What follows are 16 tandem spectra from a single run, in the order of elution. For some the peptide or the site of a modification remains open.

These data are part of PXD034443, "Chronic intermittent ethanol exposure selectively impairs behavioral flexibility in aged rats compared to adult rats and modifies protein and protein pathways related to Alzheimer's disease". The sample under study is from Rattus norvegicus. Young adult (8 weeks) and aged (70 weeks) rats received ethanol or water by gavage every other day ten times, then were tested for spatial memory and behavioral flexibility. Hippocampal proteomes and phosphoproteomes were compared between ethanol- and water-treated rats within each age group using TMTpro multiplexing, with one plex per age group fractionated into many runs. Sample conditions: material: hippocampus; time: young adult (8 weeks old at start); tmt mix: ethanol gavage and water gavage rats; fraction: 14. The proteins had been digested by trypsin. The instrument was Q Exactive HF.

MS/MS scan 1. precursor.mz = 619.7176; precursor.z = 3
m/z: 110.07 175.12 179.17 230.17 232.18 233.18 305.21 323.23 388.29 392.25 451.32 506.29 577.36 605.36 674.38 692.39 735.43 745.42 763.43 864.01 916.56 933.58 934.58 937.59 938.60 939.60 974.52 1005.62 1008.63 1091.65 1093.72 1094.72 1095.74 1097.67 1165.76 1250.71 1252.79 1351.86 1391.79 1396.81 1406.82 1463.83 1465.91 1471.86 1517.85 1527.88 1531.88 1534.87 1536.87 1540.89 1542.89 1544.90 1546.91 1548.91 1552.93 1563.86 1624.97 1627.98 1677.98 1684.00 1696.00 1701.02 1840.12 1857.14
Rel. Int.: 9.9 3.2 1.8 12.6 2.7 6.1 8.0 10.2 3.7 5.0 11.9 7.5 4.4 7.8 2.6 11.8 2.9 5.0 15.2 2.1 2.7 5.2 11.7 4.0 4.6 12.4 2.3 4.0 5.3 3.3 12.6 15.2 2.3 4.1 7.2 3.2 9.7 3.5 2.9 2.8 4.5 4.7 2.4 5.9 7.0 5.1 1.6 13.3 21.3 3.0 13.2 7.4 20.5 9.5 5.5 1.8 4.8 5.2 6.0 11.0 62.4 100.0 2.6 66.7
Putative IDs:
1) (tmtpro)-SNVSAPNK(tmtpro)K(tmtpro) | confident
Formula: C63[13C]21H144N16[15N]6O23
Error: +0.5 ppm
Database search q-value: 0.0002
Residues the ladder does not order: P6-N7
Explained peaks:
  451.32 y1
  1094.72 y4
  1165.76 y5
  1252.79 y6
  1351.86 y7
  1465.91 y8
  392.25 b1
  506.29 b2
  605.36 b3
  692.39 b4
  763.43 b5
  974.52 b7
  1406.82 b8
  674.38 b4-18
  745.42 b5-18
  577.36 a3
  735.43 a5
  1857.14 p
  305.21 tag ion

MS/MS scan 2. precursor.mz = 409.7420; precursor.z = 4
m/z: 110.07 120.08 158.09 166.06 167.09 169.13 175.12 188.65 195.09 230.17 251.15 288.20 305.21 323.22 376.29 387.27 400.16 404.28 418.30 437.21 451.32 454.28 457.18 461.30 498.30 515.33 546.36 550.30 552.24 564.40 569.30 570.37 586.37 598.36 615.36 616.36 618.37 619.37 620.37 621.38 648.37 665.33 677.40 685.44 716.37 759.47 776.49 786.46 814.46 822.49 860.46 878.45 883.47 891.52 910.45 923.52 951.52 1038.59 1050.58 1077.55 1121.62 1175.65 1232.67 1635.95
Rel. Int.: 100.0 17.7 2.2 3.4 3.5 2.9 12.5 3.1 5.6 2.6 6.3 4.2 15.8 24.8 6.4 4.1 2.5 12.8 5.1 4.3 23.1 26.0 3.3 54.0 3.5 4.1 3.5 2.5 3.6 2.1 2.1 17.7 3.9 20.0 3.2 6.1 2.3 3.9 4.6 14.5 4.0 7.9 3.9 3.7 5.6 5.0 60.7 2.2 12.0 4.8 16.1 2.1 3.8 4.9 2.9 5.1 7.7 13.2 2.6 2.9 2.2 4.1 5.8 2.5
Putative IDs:
1) (tmtpro)-LQMHHVAQVLR | confident
Formula: C66[13C]7H123N21[15N]2O17S
Error: +1.5 ppm
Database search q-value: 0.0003
Protein's organism: Rattus norvegicus
Residues the ladder does not order: none
Explained peaks:
  175.12 y1
  288.20 y2
  387.27 y3
  515.33 y4
  586.37 y5
  685.44 y6
  822.49 y7
  418.30 b1
  546.36 b2
  677.40 b3
  814.46 b4
  951.52 b5
  1050.58 b6
  1121.62 b7
  158.09 y1-17
  498.30 y4-17
  786.46 a4
  923.52 a5
  1635.95 p
  110.07 imm. H
  305.21 tag ion

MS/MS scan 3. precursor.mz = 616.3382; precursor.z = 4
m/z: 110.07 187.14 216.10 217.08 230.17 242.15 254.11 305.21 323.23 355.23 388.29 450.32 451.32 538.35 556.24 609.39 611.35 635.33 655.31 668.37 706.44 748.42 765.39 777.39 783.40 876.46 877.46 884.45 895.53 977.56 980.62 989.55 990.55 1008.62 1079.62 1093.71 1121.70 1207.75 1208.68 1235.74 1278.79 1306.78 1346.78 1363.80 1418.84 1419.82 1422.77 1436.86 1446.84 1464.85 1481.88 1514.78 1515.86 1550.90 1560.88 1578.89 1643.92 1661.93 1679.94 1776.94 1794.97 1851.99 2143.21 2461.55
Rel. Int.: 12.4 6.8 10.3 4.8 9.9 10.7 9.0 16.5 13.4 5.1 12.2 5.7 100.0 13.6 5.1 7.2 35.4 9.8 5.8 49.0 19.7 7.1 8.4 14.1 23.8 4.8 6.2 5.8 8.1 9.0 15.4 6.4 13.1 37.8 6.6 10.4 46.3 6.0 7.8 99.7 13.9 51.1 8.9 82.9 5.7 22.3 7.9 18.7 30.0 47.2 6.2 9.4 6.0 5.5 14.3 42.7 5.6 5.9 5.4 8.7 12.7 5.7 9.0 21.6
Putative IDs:
1) (tmtpro)-RVYATILNAGTNTDGC(cam)K(tmtpro) | confident
Formula: C93[13C]14H178N26[15N]4O33S
Error: -0.3 ppm
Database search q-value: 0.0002
Protein's organism: Rattus norvegicus
Residues the ladder does not order: R1-T5
Explained peaks:
  451.32 y1
  611.35 y2
  668.37 y3
  783.40 y4
  884.45 y5
  895.53 b5
  1008.62 b6
  1121.70 b7
  1235.74 b8
  1306.78 b9
  1363.80 b10
  1464.85 b11
  1578.89 b12
  1679.94 b13
  1794.97 b14
  1851.99 b15
  765.39 y4-18
  1346.78 b10-17
  1446.84 b11-18
  1560.88 b12-18
  1661.93 b13-18
  1776.94 b14-18
  980.62 a6
  1093.71 a7
  1207.75 a8
  1278.79 a9
  1436.86 a11
  1550.90 a12
  216.10 TN internal
  217.08 TD internal
  305.21 tag ion

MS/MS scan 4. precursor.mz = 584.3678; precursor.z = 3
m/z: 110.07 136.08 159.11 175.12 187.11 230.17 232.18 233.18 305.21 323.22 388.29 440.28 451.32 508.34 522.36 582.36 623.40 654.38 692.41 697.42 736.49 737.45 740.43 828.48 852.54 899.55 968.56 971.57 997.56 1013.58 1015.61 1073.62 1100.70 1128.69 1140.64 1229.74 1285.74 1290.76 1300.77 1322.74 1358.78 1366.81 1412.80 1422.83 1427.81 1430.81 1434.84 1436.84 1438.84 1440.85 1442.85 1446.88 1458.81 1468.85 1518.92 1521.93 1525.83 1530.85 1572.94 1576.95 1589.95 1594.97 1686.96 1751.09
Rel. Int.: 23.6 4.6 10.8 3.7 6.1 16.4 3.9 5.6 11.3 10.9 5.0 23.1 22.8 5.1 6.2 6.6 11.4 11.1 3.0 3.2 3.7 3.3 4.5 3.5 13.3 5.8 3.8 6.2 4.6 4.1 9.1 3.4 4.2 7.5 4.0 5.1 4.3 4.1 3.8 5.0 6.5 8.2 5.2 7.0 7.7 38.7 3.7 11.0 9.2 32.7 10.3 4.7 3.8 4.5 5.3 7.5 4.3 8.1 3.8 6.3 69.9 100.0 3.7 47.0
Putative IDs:
1) (tmtpro)-K(tmtpro)DYITAK(tmtpro) | likely
2) (tmtpro)-DK(tmtpro)YITAK(tmtpro) | unlikely
Explained peaks, taking the likeliest candidate:
  451.32 y1
  522.36 y2
  623.40 y3
  736.49 y4
  899.55 y5
  852.54 b2
  1015.61 b3
  1128.69 b4
  1229.74 b5
  1300.77 b6
  1100.70 a4
  1751.09 p
  136.08 imm. Y
  305.21 tag ion

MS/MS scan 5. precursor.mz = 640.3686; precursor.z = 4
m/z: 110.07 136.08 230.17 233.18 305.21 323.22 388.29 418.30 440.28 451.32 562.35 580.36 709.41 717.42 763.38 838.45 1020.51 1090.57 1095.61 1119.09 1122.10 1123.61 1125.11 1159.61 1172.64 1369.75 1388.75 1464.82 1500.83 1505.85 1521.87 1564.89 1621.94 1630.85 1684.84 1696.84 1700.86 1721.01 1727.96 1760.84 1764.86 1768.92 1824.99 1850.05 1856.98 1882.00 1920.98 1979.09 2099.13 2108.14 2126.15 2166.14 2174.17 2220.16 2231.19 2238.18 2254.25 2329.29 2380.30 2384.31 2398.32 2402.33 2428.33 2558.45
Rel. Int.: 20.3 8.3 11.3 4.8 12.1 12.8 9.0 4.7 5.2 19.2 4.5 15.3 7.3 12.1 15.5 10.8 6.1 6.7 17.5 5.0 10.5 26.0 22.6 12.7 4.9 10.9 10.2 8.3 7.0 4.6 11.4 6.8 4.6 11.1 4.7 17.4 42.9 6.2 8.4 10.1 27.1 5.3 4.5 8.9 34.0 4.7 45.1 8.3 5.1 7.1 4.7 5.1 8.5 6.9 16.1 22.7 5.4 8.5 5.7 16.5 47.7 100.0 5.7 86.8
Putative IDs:
1) (tmtpro)-RLEEEEK(tmtpro)VVEEEK(tmtpro) | probable
Formula: C93[13C]21H191N21[15N]6O37
Error: +1.3 ppm
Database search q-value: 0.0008
Protein's organism: Rattus norvegicus
Residues the ladder does not order: R1-E6, K7-V8
Explained peaks:
  451.32 y1
  580.36 y2
  709.41 y3
  838.45 y4
  1090.57 b6
  1621.94 b8
  1721.01 b9
  1850.05 b10
  1979.09 b11
  2108.14 b12
  562.35 y2-18
  1505.85 b7-17
  2558.45 p
  305.21 tag ion

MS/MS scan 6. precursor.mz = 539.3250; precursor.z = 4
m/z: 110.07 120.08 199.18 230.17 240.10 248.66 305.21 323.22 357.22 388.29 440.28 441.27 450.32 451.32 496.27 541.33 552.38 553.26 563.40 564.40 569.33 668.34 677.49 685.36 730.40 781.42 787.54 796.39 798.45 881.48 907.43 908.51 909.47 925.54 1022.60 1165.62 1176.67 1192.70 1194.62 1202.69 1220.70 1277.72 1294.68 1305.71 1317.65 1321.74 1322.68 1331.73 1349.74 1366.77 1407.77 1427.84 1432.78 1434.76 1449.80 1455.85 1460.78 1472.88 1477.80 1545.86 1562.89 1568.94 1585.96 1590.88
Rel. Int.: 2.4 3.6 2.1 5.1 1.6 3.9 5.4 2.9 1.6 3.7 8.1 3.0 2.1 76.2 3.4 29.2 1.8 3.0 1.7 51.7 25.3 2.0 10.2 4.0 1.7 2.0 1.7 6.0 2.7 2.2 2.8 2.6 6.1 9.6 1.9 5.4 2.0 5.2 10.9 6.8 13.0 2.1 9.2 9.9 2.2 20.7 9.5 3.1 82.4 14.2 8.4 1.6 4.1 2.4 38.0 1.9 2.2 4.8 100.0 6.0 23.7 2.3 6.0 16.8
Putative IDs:
1) (tmtpro)-TYLSRPPTEQLLK(tmtpro) | confident
Formula: C86[13C]14H166N20[15N]4O27
Error: +0.2 ppm
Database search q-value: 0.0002
Protein's organism: Rattus norvegicus
Residues the ladder does not order: T1-Y2, S4-R5, P7-T8
Explained peaks:
  451.32 y1
  564.40 y2
  677.49 y3
  1472.88 y10
  1585.96 y11
  569.33 b2
  925.54 b5
  1022.60 b6
  1220.70 b8
  1349.74 b9
  1477.80 b10
  1590.88 b11
  787.54 y4-18
  1455.85 y10-17
  1568.94 y11-17
  908.51 b5-17
  1202.69 b8-18
  1331.73 b9-18
  1460.78 b10-17
  730.40 b10-18^2+
  541.33 a2
  1192.70 a8
  1321.74 a9
  1449.80 a10
  1562.89 a11
  357.22 LSR internal
  553.26 PPTEQ internal
  305.21 tag ion

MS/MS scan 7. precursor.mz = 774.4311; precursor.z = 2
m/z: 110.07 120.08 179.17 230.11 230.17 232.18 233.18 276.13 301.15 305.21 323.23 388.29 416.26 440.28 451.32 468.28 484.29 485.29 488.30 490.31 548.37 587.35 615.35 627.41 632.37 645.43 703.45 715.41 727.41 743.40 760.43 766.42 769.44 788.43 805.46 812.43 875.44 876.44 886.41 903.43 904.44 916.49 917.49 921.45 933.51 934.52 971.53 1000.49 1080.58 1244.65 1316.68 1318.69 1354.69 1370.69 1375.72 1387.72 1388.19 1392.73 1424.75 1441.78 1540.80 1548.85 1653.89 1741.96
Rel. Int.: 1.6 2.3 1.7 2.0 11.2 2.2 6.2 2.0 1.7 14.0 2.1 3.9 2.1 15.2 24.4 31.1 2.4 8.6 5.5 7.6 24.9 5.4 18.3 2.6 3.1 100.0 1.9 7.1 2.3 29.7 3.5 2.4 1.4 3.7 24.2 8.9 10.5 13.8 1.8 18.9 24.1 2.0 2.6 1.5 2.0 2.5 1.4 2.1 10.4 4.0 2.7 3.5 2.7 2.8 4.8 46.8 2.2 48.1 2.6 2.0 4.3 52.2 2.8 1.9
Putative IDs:
1) (tmtpro)-YFQC(cam)PPK(tmtpro) | confident
Formula: C60[13C]14H112N12[15N]4O17S
Error: +0.9 ppm
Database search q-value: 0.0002
Protein's organism: Rattus norvegicus
Residues the ladder does not order: none
Explained peaks:
  451.32 y1
  548.37 y2
  645.43 y3
  805.46 y4
  933.51 y5
  1080.58 y6
  468.28 b1
  615.35 b2
  743.40 b3
  903.43 b4
  1000.49 b5
  627.41 y3-18
  788.43 y4-17
  916.49 y5-17
  886.41 b4-17
  440.28 a1
  587.35 a2
  715.41 a3
  875.44 a4
  276.13 FQ internal
  120.08 imm. F
  305.21 tag ion

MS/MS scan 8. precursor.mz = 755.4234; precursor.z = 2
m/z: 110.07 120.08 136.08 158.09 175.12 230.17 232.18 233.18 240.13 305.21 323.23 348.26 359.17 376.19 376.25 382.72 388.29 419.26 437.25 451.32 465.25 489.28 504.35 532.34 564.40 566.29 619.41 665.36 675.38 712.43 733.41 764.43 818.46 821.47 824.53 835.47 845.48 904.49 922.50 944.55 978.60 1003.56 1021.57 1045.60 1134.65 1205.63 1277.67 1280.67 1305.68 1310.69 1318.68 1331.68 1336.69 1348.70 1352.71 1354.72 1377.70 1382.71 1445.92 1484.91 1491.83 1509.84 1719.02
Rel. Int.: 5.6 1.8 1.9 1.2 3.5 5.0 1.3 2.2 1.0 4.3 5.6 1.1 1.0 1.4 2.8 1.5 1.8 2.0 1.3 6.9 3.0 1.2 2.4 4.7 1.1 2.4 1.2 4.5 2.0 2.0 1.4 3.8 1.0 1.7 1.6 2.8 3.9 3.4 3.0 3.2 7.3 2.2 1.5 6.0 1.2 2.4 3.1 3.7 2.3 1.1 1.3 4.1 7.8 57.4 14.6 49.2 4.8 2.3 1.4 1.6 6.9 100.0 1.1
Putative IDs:
1) (tmtpro)-C(cam)TVVASVLGSGR | probable
Formula: C57[13C]7H113N17[15N]2O20S
Error: +1.1 ppm
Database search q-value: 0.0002
Protein's organism: Rattus norvegicus
Residues the ladder does not order: G9-G11
Explained peaks:
  175.12 y1
  376.19 y4
  489.28 y5
  675.38 y7
  845.48 y9
  944.55 y10
  1045.60 y11
  465.25 b1
  566.29 b2
  665.36 b3
  764.43 b4
  835.47 b5
  922.50 b6
  1021.57 b7
  1134.65 b8
  158.09 y1-17
  359.17 y4-17
  904.49 b6-18
  1003.56 b7-18
  437.25 a1
  1509.84 p
  305.21 tag ion

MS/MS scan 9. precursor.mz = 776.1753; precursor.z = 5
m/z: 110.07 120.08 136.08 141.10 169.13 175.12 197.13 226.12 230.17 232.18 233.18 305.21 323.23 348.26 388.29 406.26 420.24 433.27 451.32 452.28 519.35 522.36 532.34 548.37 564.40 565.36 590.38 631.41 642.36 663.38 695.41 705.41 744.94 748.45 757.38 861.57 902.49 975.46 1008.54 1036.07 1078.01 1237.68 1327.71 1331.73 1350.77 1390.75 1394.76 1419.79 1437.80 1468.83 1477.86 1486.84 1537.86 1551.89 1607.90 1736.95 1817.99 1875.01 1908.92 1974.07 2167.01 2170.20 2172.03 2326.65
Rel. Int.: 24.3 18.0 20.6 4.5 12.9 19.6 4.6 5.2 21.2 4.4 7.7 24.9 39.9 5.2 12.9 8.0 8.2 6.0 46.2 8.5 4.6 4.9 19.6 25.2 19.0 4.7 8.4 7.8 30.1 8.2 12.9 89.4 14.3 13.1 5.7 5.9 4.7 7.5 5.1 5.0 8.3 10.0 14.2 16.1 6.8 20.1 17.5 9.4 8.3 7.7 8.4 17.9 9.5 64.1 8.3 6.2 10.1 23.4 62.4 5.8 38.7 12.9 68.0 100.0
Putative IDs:
1) (tmtpro)-AGVYPEK(tmtpro)DQAENEDGAQENTFSMDPQLER | probable
Formula: C152[13C]14H256N40[15N]4O60S
Error: -0.1 ppm
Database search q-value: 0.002
Protein's organism: Rattus norvegicus
Residues the ladder does not order: A1-G2, P5-D8, Q9-F21, S22-M23, P25-E28
Explained peaks:
  175.12 y1
  642.36 y5
  757.38 y6
  975.46 y8
  433.27 b2
  532.34 b3
  695.41 b4
  1468.83 b8
  348.26 a1
  120.08 imm. F
  136.08 imm. Y
  305.21 tag ion

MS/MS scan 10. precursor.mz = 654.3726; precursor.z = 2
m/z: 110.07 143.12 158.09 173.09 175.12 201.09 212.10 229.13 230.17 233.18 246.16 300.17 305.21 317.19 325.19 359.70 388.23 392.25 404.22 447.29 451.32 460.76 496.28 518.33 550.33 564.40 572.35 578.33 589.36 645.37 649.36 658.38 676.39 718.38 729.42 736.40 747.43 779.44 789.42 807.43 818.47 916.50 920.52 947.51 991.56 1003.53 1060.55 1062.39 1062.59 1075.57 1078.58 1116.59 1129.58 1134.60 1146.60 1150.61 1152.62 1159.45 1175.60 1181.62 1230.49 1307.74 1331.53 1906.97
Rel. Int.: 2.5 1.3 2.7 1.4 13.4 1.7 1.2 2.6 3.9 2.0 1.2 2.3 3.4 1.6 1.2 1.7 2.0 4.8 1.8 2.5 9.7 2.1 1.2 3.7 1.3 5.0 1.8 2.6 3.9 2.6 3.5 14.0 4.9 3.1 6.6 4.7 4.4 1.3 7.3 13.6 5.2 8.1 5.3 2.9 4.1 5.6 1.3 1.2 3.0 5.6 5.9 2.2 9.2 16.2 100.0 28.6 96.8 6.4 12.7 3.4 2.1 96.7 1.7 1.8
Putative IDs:
1) (tmtpro)-SWASALAAAR | confident
Formula: C52[13C]7H95N15[15N]2O16
Error: -0.9 ppm
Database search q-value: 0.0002
Protein's organism: Rattus norvegicus
Residues the ladder does not order: none
Explained peaks:
  175.12 y1
  246.16 y2
  317.19 y3
  388.23 y4
  572.35 y6
  916.50 y9
  392.25 b1
  578.33 b2
  649.36 b3
  736.40 b4
  807.43 b5
  920.52 b6
  991.56 b7
  1062.59 b8
  158.09 y1-17
  229.13 y2-17
  300.17 y3-17
  718.38 b4-18
  789.42 b5-18
  550.33 a2
  779.44 a5
  645.37 p-18^2+
  1307.74 p
  305.21 tag ion

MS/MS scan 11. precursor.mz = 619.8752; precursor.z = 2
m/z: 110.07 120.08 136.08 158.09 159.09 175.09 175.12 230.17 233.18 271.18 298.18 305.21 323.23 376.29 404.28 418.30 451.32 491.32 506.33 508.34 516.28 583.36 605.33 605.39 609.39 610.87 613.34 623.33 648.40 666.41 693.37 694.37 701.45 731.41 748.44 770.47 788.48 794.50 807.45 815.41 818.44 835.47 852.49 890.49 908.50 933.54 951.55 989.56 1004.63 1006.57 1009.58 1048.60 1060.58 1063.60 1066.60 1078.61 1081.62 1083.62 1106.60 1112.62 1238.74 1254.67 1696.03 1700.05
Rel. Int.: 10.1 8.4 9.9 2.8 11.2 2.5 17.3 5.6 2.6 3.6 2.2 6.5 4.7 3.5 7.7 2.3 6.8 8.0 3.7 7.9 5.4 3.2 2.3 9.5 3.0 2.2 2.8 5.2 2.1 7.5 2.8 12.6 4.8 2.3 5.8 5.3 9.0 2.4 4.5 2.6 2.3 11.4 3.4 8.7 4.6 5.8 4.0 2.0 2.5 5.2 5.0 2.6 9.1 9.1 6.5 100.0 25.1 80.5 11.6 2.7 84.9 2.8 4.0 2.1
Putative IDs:
1) (tmtpro)-VSPISYLR | confident
Formula: C51[13C]7H96N12[15N]2O15
Error: +0.3 ppm
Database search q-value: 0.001
Protein's organism: Rattus norvegicus
Residues the ladder does not order: P3-I4
Explained peaks:
  175.12 y1
  748.44 y6
  835.47 y7
  404.28 b1
  491.32 b2
  701.45 b4
  788.48 b5
  951.55 b6
  158.09 y1-17
  271.18 y2-17
  731.41 y6-17
  818.44 y7-17
  770.47 b5-18
  933.54 b6-18
  376.29 a1
  610.87 p-18^2+
  1238.74 p
  136.08 imm. Y
  305.21 tag ion

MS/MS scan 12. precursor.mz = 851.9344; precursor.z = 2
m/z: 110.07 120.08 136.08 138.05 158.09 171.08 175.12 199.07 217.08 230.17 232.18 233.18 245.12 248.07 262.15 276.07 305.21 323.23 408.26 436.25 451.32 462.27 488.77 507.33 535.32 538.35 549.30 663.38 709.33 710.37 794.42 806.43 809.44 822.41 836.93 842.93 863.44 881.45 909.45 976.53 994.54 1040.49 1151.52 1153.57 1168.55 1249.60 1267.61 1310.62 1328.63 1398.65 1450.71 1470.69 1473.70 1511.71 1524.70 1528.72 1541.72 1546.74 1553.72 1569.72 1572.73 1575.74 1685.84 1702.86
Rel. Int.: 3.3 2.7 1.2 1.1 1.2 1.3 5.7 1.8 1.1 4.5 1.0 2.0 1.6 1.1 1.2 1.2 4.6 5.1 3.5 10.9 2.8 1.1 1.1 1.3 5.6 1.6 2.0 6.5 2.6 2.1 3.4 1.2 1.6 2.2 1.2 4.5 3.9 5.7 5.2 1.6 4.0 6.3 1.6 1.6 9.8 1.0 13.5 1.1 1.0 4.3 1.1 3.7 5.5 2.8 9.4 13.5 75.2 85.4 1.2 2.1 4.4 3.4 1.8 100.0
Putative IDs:
1) (tmtpro)-MVQMSIC(cam)SSLSR | confident
Formula: C63[13C]7H124N18[15N]2O22S3
Error: +0.3 ppm
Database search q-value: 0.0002
Protein's organism: Rattus norvegicus
Residues the ladder does not order: none
Explained peaks:
  175.12 y1
  262.15 y2
  462.27 y4
  549.30 y5
  709.33 y6
  822.41 y7
  909.45 y8
  1040.49 y9
  1168.55 y10
  1267.61 y11
  436.25 b1
  535.32 b2
  663.38 b3
  794.42 b4
  881.45 b5
  994.54 b6
  1328.63 b9
  158.09 y1-17
  245.12 y2-17
  1151.52 y10-17
  1249.60 y11-18
  863.44 b5-18
  976.53 b6-18
  1310.62 b9-18
  408.26 a1
  507.33 a2
  842.93 p-18^2+
  1702.86 p
  305.21 tag ion

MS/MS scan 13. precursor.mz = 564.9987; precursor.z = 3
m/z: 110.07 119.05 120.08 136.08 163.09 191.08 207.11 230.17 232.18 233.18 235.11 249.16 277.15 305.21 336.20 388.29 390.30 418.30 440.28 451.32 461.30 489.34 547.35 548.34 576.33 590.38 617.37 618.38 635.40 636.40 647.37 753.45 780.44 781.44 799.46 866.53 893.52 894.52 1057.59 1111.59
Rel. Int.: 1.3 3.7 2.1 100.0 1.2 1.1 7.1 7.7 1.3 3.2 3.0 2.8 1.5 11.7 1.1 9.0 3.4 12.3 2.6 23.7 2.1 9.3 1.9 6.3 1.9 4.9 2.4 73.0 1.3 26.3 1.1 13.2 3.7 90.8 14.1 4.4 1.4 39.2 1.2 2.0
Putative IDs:
1) (tmtpro)-IAEYLYANK(tmtpro) | confident
Formula: C67[13C]14H127N13[15N]4O21
Error: -0.0 ppm
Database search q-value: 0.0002
Protein's organism: Rattus norvegicus
Residues the ladder does not order: A7-N8
Explained peaks:
  451.32 y1
  636.40 y3
  799.46 y4
  418.30 b1
  489.34 b2
  618.38 b3
  781.44 b4
  894.52 b5
  1057.59 b6
  547.35 y2-18
  548.34 y2-17
  390.30 a1
  590.38 a3
  753.45 a4
  866.53 a5
  207.11 YA-28 internal
  235.11 YA internal
  249.16 YL-28 internal
  277.15 YL internal
  136.08 imm. Y
  305.21 tag ion

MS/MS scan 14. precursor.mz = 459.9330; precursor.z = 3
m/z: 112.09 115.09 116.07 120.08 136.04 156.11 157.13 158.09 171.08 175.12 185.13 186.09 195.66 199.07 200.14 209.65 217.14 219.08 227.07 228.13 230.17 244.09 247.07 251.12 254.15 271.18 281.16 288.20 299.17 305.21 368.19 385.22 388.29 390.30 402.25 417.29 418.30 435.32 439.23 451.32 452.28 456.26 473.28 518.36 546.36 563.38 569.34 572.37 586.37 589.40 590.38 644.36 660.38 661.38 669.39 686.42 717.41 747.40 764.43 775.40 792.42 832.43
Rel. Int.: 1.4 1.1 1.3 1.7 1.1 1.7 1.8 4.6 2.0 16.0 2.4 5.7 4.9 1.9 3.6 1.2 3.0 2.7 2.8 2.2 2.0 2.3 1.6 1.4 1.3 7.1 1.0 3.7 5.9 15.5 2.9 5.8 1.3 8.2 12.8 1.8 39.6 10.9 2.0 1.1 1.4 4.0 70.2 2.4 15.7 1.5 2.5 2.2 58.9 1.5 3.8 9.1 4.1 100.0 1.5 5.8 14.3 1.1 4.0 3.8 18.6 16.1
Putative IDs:
1) (tmtpro)-LQDMLANLR | confident
Formula: C53[13C]7H105N15[15N]2O17S
Error: +0.1 ppm
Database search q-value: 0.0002
Residues the ladder does not order: none
Explained peaks:
  175.12 y1
  288.20 y2
  402.25 y3
  473.28 y4
  586.37 y5
  717.41 y6
  832.43 y7
  418.30 b1
  546.36 b2
  661.38 b3
  792.42 b4
  158.09 y1-17
  271.18 y2-17
  385.22 y3-17
  456.26 y4-17
  569.34 y5-17
  644.36 b3-17
  775.40 b4-17
  390.30 a1
  518.36 a2
  764.43 a4
  157.13 LA-28 internal
  185.13 LA internal
  186.09 AN internal
  200.14 NL-28 internal
  219.08 DM-28 internal
  228.13 NL internal
  244.09 QD internal
  247.07 DM internal
  299.17 LAN internal
  112.09 imm. R-17
  305.21 tag ion

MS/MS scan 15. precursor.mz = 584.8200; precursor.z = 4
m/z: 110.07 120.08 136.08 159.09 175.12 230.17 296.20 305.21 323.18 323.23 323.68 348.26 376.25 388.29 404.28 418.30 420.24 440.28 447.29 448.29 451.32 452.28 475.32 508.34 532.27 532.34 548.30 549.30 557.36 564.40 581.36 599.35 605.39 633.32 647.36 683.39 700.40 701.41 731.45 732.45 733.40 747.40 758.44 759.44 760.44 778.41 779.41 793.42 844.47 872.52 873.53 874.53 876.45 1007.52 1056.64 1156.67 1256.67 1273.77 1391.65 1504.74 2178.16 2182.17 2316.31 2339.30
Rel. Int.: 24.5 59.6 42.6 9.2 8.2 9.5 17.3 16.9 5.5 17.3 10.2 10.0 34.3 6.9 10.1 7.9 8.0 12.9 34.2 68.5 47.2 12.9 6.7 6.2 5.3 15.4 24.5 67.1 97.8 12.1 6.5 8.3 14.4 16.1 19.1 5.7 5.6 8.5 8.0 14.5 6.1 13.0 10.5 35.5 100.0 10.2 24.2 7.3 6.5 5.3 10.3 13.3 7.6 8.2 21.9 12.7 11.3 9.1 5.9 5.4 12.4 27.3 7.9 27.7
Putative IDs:
1) (tmtpro)-FFTYGNFPLEDHLK(tmtpro) | probable
Formula: C100[13C]14H164N20[15N]4O28
Error: +0.5 ppm
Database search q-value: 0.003
Protein's organism: Rattus norvegicus
Residues the ladder does not order: Y4-H12
Explained peaks:
  451.32 y1
  564.40 y2
  452.28 b1
  599.35 b2
  700.40 b3
  110.07 imm. H
  120.08 imm. F
  136.08 imm. Y
  305.21 tag ion

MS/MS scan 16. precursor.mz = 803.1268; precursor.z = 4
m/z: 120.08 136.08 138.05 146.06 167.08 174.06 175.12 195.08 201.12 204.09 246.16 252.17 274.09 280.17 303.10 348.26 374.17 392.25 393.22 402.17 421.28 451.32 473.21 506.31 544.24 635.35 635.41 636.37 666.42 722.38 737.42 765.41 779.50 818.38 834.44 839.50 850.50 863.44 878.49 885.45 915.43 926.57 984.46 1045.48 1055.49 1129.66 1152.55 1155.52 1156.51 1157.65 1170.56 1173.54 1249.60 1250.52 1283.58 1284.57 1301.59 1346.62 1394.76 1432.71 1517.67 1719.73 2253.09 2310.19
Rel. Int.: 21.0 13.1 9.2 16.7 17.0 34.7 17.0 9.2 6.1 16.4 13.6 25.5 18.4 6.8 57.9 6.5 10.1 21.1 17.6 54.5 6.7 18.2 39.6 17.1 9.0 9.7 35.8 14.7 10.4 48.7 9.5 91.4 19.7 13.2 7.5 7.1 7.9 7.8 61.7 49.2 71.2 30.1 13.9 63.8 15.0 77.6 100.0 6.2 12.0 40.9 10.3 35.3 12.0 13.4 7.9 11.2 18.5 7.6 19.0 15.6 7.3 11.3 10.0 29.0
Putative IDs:
1) (ac)-MEVAAGGGGGAGPPLLLSDSEQQC(cam)YSELFAR | confident
Formula: C137H213N37O48S2
Error: -0.8 ppm
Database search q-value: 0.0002
Protein's organism: Rattus norvegicus
Residues the ladder does not order: G6-G12, P13-L17, S18-D19, S20-E21
Explained peaks:
  175.12 y1
  246.16 y2
  393.22 y3
  506.31 y4
  635.35 y5
  722.38 y6
  885.45 y7
  1045.48 y8
  1173.54 y9
  1301.59 y10
  1517.67 y12
  1719.73 y14
  2253.09 y19
  174.06 b1
  303.10 b2
  402.17 b3
  473.21 b4
  544.24 b5
  1155.52 y9-18
  1156.51 y9-17
  1283.58 y10-18
  1284.57 y10-17
  146.06 a1
  374.17 a3
  201.12 LS internal
  421.28 PPLL internal
  120.08 imm. F
  136.08 imm. Y